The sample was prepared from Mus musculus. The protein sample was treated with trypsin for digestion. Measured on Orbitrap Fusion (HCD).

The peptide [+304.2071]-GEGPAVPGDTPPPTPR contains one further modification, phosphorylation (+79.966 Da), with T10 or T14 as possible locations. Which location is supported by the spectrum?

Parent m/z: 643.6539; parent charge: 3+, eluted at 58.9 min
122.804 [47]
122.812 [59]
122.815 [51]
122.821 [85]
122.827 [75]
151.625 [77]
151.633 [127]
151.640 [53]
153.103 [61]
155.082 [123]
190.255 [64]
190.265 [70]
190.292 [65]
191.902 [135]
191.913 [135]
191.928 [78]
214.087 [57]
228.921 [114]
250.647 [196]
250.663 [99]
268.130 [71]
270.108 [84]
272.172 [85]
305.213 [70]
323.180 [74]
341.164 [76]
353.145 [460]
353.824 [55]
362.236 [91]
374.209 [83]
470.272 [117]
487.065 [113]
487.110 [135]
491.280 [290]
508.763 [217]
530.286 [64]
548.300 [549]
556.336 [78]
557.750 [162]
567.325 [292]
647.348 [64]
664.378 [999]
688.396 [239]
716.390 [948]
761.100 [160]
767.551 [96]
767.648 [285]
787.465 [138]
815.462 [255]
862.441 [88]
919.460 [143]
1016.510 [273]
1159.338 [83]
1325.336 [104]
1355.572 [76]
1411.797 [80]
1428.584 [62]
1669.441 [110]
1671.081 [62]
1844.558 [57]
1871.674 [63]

Localized to T10: [+304.2071]-GEGPAVPGDT[+79.9663]PPPTPR. For y4 at 470.272, y5 at 567.325 and y6 at 664.378, T10 gives a match and placement on T14 gives none.

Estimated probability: 0.99
Fragment annotation:
* 155.082 = GP internal
* 270.108 = PGD internal
* 272.172 = y2
* 305.213 = whole tag
* 362.236 = b1
* 374.209 = y7-H3PO4(2+)
* 470.272 = y4
* 491.280 = b2
* 508.763 = y10-H3PO4(2+)
* 530.286 = b3-H2O
* 548.300 = b3
* 557.750 = y10(2+)
* 567.325 = y5
* 647.348 = y6-NH3
* 664.378 = y6
* 688.396 = a5
* 716.390 = b5
* 787.465 = a6
* 815.462 = b6
* 862.441 = y8-H3PO4
* 919.460 = y9-H3PO4
* 1016.510 = y10-H3PO4